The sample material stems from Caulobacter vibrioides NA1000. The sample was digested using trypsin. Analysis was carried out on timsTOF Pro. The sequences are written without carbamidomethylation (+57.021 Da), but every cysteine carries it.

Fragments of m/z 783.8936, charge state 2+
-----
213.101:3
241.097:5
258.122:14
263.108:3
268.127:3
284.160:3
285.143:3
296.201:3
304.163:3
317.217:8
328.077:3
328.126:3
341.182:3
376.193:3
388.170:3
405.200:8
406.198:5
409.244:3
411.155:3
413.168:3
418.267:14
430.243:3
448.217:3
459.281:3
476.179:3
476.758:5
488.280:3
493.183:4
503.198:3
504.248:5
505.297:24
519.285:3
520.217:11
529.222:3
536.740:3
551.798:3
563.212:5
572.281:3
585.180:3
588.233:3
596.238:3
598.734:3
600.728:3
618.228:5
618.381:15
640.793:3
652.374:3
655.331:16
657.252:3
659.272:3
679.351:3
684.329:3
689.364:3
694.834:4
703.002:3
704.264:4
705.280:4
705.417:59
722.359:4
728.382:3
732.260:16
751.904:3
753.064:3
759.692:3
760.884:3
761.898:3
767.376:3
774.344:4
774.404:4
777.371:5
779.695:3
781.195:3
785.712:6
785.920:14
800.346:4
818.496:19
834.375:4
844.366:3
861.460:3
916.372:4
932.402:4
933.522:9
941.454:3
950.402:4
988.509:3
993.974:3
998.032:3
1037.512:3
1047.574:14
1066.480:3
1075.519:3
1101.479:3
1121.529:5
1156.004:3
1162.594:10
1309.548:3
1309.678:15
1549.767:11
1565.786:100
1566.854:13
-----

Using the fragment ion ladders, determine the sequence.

The precursor at m/z 783.8936 with charge 2+ has a neutral mass of 1565.773 Da.

For the y series, read from the C-terminus and start from water plus a proton (19.018):
y(n) 317.217: +298.199 = unidentified residues
y(n) 418.267: +101.050 = T
y(n) 505.297: +87.030 = S
y(n) 618.381: +113.084 = L/I
y(n) 705.417: +87.036 = S
y(n) 818.496: +113.079 = L/I
y(n) 933.522: +115.026 = D
y(n) 1047.574: +114.052 = N
y(n) 1162.594: +115.020 = D
y(n) 1309.678: +147.084 = F
Intact peptide (MH+) less the final y ion: 257.10 = tentatively A + W, or C(+57.02) + P, or E + Q, order unknown

Take a proton (1.007) as the start and read the b series from the N-terminus:
b2 258.122: +257.115 = tentatively A + W, or E + Q, order unknown
b4 520.217: +262.095 = tentatively D + F, or M + M, order unknown

Putting the steps together: [gap 257.115]FDNDLSLST[gap 298.199]. This is not a full sequence. Leu and Ile weigh the same, so both are written L.

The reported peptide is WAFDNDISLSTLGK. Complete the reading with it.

The gap of 257.115 is WA, calculated 257.116.
The gap of 298.199 is LGK, calculated 298.200.
Calculated mass 1565.773 Da; observed 1565.773 Da.

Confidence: 99%
Fragment matches: 317.217 y3, 418.267 y4, 505.297 y5, 618.381 y6, 705.417 y7, 818.496 y8, 933.522 y9, 1047.574 y10, 1162.594 y11, 1309.678 y12, 655.331 y12^2+, 258.122 b2, 520.217 b4, 732.260 b6-NH3, 844.366 b7-H2O